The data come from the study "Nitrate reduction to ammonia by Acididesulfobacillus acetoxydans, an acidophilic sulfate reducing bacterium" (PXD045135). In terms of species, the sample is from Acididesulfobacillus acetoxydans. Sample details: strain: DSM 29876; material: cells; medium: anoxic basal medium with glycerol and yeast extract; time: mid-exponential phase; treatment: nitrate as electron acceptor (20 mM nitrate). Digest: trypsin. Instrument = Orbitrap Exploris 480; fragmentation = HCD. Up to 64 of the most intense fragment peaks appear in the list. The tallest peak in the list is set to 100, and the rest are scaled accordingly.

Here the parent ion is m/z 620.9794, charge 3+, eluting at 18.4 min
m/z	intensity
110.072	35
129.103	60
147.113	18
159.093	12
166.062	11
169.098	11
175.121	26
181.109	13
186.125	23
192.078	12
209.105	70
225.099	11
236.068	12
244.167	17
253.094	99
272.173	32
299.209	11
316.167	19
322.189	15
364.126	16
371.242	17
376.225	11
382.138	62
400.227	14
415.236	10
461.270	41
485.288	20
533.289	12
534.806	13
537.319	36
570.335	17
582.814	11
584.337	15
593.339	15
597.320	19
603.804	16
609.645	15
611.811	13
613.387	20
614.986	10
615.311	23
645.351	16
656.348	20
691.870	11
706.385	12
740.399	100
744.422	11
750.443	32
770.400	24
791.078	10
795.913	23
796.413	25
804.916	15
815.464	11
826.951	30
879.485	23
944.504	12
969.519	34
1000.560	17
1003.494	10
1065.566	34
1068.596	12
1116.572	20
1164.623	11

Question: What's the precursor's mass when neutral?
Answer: 1859.916 Da [(m/z − 1.00728) × 3].

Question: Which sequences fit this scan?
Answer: DHEPAFVWEHKNPVR, 99%

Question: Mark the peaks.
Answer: 740.399 -> y12(2+) | 253.094 -> b2 | 382.138 -> b3 | 110.072 -> imm(H) | 1065.566 -> y8 | 750.443 -> y6 | 175.121 -> y1 | 796.413 -> y13-NH3(2+) | 615.311 -> precursor-NH3(3+) | 795.913 -> y13-H2O(2+) | 879.485 -> y7 | 186.125 -> y3(2+) | 485.288 -> y4 | 656.348 -> y10(2+) | 613.387 -> y5 | 316.167 -> int(PAF) | 371.242 -> y3 | 364.126 -> b3-H2O | 804.916 -> y13(2+) | 159.093 -> imm(W) | 533.289 -> y8(2+) | 225.099 -> a2 | 582.814 -> y9(2+) | 691.870 -> y11(2+) | 1164.623 -> y9 | 169.098 -> int(PA) | 614.986 -> precursor-H2O(3+) | 415.236 -> int(PAFV)

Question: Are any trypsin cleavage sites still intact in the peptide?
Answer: Yes, 1; the enzyme did not cut after K11.